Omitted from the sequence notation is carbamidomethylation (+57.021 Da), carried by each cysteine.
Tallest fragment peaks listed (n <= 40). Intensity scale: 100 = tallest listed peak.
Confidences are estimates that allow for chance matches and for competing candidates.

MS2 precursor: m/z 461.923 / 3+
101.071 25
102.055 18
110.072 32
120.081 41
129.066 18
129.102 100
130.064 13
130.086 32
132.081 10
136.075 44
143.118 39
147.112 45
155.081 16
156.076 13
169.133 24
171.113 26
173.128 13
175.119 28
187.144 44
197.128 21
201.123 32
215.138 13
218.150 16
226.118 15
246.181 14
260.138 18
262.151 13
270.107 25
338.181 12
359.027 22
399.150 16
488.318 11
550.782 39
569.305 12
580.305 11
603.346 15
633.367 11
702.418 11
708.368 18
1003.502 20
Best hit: LGLPGDEVDNKVK (confidence 99%)
Mods: none; Chemical formula: C60H102N16O21; Calculated monoisotopic mass: 1382.7405 Da; Intensity explained: 44%; Backbone bonds with an ion: 8 of 12; From protein: DNA-dependent protein kinase catalytic subunit (PRKDC, P78527); Protein positions: 2705-2717; Organism: Homo sapiens; Measured neutral mass: 1382.747 Da
Fragment annotation:
102.055 immonium E
129.102 y1-H2O
130.086 y1-NH3
143.118 a2
147.112 y1
171.113 b2
246.181 y2
270.107 PGD internal
399.150 PGDE internal
488.318 y4
550.782 y10 2+
603.346 y5
702.418 y6
1003.502 y9

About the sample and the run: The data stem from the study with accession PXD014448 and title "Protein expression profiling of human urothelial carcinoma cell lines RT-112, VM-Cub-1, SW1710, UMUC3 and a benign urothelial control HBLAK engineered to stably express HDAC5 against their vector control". Source species: Homo sapiens. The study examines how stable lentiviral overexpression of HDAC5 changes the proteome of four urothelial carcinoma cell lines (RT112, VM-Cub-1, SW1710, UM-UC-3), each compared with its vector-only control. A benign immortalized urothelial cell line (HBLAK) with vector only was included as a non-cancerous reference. Conditions of this sample: strain: SW1710; material: cultured cells; genotype: HDAC5 overexpression (lentiviral); health: urothelial carcinoma; medium: DMEM GlutaMAX with 10% fetal calf serum. The peptides come from proteins digested with trypsin. The peptide ions were fragmented by HCD; the mass spectrometer was Q Exactive.